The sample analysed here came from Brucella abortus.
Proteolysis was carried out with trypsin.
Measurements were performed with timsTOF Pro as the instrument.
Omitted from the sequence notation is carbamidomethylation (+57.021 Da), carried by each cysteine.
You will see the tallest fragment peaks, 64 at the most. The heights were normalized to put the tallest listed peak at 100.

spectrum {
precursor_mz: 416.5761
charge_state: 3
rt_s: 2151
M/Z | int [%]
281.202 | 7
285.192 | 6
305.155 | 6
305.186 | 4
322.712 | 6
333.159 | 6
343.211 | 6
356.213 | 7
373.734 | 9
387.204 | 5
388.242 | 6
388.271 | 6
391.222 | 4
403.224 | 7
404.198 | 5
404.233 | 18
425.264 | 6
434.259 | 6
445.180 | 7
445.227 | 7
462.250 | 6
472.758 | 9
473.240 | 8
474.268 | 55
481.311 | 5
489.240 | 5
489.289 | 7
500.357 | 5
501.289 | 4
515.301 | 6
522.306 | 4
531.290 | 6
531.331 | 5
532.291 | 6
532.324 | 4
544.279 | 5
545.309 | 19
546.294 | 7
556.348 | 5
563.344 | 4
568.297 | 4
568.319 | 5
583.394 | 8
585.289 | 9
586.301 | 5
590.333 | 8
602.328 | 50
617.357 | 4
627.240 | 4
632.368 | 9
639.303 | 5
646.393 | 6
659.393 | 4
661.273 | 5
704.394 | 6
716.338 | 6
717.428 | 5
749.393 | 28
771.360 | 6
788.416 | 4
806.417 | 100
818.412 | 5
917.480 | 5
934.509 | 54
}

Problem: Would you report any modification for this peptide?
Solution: No, none to report.

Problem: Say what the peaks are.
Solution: 403.224 y3; 474.268 y4; 545.309 y5; 602.328 y6; 749.393 y7; 806.417 y8; 934.509 y9; 646.393 b6; 788.416 y8-H2O; 917.480 y9-NH3; 515.301 y10-H2O 2+; 481.311 b5-H2O; 343.211 b7-H2O 2+; 333.159 int GFGA

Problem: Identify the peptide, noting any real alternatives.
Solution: ISLKGFGAALDR
Assignment confidence: 0.99
Other candidates: none

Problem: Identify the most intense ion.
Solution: It is y8 at m/z 806.417: the last 8 residues (GFGAALDR), charge 1+.

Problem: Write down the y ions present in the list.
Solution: y3, y4, y5, y6, y7, y8 and y9.

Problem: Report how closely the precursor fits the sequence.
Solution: theoretical_mz=416.5751; error=+2.5 ppm.

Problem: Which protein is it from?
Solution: Invasion protein B homolog BruAb1_0366 (BruAb1_0366, Q57F20), residues 156 to 167.